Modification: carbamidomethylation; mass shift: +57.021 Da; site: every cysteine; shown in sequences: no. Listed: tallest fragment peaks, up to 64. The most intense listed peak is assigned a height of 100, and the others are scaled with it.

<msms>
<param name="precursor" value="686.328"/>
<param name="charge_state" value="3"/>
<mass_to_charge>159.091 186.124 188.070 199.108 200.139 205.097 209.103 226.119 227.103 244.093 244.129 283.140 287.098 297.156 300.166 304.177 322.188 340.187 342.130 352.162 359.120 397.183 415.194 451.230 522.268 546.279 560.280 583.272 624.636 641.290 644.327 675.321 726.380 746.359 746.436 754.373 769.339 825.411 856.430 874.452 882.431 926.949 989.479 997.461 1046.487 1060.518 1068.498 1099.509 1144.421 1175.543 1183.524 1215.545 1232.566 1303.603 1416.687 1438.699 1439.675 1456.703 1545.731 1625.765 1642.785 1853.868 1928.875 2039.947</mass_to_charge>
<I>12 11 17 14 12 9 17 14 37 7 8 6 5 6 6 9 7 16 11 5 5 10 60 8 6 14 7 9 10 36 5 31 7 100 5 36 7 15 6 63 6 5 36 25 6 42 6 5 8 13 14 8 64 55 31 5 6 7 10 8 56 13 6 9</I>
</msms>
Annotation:
imm W	159.091
b(2)	186.124
int(PE-CO)	199.108
int(KA)	200.139
y(1)	205.097
int(PE)	227.103
int(AGD)	244.093
int(DK)	244.129
b(3)-NH3	283.140
int(GND)	287.098
b(3)	300.166
int(PEL)	340.187
int(DPE)	342.130
int(GDAD)	359.120
b(4)-H2O	397.183
b(4)	415.194
y(4)	546.279
int(PELAGD)	583.272
b(6)	641.290
y(5)	675.321
a(7)	726.380
y(6)	746.359
b(7)	754.373
b(8)	825.411
y(7)	874.452
b(9)	882.431
b(18)++	926.949
y(8)	989.479
b(10)	997.461
y(9)	1060.518
b(11)	1068.498
y(10)	1175.543
b(12)	1183.524
y(11)-NH3	1215.545
y(11)	1232.566
y(12)	1303.603
y(13)	1416.687
y(14)	1545.731
y(15)-NH3	1625.765
y(15)	1642.785
y(18)	1928.875
Sequences that fit: {"KGNDPELAGDADKAERANW": "99%"}
PTMs: none
Backbone bonds with an ion: 16 of 18
Precursor neutral mass: 2055.962 Da
Peptide ends: one end was not made by the enzyme
Order taken from the database: R16-N18

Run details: The sample comes from Caenorhabditis elegans. The sample: strain: syp-4::ha(ie29); gfp::cosa-1(meIs8); genotype: HA-tagged SYP-4, GFP-tagged COSA-1; material: meiotic nuclei from germline; time: young adult (48 hours after L1); medium: peptone-enriched nematode growth medium with E. coli OP50; treatment: bait: anti-HA antibody (SYP-4::HA); extract: anti-HA immunoprecipitation, in-gel digestion. The proteins were cleaved with chymotrypsin.